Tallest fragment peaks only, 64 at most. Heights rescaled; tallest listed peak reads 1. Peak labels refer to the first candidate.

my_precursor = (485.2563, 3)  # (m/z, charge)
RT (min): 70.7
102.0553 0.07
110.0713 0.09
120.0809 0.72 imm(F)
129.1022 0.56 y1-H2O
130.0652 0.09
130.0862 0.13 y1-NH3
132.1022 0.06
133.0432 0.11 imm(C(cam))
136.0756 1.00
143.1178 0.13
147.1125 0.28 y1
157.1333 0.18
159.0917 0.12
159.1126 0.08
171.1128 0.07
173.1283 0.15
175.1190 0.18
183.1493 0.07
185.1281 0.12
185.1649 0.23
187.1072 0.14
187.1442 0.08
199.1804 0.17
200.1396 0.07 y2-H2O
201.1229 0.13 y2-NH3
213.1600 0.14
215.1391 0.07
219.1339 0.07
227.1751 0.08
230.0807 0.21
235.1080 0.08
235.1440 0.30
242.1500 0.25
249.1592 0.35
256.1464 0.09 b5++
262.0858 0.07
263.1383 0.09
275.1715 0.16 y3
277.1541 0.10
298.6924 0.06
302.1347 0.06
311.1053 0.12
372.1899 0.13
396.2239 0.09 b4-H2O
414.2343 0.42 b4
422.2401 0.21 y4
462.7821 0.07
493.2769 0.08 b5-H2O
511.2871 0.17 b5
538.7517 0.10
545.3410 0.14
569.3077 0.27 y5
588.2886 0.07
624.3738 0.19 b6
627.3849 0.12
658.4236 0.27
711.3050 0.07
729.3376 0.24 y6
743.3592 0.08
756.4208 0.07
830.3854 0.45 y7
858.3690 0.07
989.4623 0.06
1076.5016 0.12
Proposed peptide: KPSTPITC(cam)FFGAK, 99%
Formula: C67H104N16O18S | Calculated monoisotopic mass: 1452.7435 Da | Precursor error: +2.4 ppm | Explained intensity: 40% | Bonds covered: 8 of 12 | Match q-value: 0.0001 | Measured neutral mass: 1452.747 Da | Order not shown by the fragments: K1-T4, G11-A12

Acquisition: The proteins were cleaved with trypsin.